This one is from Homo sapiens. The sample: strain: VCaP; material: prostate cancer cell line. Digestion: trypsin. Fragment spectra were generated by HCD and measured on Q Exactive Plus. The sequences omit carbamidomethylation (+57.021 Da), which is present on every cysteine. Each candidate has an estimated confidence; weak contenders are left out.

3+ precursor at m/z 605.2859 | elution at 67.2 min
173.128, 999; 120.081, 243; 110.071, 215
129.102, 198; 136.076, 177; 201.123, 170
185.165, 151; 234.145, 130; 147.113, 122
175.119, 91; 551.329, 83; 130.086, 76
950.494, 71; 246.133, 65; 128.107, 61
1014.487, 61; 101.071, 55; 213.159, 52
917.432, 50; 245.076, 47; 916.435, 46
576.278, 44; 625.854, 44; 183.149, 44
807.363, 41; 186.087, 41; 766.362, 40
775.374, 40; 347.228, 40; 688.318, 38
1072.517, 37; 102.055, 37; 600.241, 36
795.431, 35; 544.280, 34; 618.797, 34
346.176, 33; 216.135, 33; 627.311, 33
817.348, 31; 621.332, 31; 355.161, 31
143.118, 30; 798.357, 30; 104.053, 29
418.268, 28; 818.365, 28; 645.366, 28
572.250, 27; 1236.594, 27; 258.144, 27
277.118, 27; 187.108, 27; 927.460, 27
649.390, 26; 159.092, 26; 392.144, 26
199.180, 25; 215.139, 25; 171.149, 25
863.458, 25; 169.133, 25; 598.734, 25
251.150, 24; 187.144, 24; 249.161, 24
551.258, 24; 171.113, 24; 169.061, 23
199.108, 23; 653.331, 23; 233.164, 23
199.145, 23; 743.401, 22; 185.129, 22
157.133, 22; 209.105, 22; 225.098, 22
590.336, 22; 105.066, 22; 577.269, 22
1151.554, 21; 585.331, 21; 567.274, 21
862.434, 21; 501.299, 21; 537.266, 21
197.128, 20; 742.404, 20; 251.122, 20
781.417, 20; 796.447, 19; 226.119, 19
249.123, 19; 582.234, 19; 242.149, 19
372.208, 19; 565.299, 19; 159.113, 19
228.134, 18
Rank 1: SIEDFAHSSFQM[Oxidation]ALSK, probability 99%
Modified residues: oxidation on M12; Formula: C79H120N20O27S; Explained intensity: 56%; Bond coverage: 9 of 15; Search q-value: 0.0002; Source protein: Isocitrate dehydrogenase [NADP] cytoplasmic (IDH1, O75874); Residues: 188-203; Order not fixed by the main ion series: S1-I2, E3-A6, S9-Q11
Fragment assignments:
- a2, 173.128
- immonium F, 120.081
- immonium H, 110.071
- y1-H2O, 129.102
- b2, 201.123
- y2, 234.145
- y1, 147.113
- y1-NH3, 130.086
- y9-CH4SO, 950.494
- y9, 1014.487
- immonium Q, 101.071
- ED internal, 245.076
- y10 2+, 576.278
- y14 2+, 807.363
- y3, 347.228
- immonium E, 102.055
- y10-CH4SO 2+, 544.280
- y2-H2O, 216.135
- y14-H2O 2+, 798.357
- immonium M, 104.053
- y4, 418.268
- y8, 927.460
- EDF internal, 392.144
- y8-CH4SO, 863.458
- AL internal, 185.129
- AL-CO internal, 157.133
- AH internal, 209.105
- HS internal, 225.098
- y10, 1151.554
- y10-H2O 2+, 567.274
- y5-CH4SO, 501.299
- y5, 565.299